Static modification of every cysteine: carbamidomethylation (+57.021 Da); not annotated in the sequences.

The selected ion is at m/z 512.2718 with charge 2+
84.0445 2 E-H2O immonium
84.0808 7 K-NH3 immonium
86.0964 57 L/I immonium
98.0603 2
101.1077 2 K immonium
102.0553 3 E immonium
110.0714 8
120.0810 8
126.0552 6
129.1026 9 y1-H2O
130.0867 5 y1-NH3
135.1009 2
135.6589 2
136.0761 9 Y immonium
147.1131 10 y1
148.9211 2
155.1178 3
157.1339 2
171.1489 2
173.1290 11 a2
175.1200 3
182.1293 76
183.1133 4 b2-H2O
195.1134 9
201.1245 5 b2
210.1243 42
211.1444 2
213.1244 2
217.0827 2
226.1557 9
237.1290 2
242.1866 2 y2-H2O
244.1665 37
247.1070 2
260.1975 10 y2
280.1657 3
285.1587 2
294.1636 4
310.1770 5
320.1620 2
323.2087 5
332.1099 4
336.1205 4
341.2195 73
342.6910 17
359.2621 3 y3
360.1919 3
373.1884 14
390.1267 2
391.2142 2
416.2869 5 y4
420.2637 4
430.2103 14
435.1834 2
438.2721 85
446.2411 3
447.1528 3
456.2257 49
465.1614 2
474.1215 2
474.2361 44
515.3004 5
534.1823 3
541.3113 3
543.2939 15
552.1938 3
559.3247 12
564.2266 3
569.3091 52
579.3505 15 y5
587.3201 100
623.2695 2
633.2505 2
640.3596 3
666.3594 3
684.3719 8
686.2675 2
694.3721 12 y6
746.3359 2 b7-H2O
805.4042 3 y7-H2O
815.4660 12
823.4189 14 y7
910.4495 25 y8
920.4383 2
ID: LSEDYGVLK
Match probability: 0.99
Theoretical neutral mass: 1022.5284 Da
Share of listed intensity explained: 21%
Bond coverage: 8 of 8
Source protein: Peroxiredoxin-2 (PRDX2, P32119)
Taxon: Homo sapiens
Residues the ladder does not order: none

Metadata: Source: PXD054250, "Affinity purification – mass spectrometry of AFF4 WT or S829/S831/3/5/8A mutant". Organism(s): Homo sapiens. Recorded for this sample: strain: HEK293T; material: cells; treatment: insulin; dose: 100 nM; time: 30 min; extract: anti-FLAG immunoprecipitation. The digesting enzyme was trypsin. Instrument of acquisition: Orbitrap Fusion Lumos. Note that fragments of known charge are reported as if singly charged.